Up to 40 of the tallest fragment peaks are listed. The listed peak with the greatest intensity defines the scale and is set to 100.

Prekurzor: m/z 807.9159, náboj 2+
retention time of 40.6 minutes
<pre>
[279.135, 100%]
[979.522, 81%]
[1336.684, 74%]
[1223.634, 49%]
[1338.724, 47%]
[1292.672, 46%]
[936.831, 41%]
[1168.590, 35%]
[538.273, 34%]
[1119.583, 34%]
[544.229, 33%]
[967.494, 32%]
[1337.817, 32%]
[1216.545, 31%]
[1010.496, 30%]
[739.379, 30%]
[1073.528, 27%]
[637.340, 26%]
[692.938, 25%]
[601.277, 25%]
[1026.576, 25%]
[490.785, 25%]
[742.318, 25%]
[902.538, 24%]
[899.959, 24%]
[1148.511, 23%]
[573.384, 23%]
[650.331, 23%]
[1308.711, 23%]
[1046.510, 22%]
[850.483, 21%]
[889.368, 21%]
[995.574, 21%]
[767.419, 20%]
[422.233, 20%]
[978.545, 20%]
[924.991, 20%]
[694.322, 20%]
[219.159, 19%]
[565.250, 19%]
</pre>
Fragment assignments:
ion	m/z
y2	279.135
b8	978.545
b10	1223.634
b11	1336.684
Top hit: VFKDVFLEMNIPY
Confidence: 40%

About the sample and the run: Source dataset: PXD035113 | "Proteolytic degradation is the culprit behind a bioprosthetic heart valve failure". Sample origin: Homo sapiens. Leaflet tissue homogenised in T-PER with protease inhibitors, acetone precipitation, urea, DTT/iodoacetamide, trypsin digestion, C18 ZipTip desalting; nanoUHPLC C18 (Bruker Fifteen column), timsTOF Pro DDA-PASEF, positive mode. Proteins were cut into peptides with trypsin.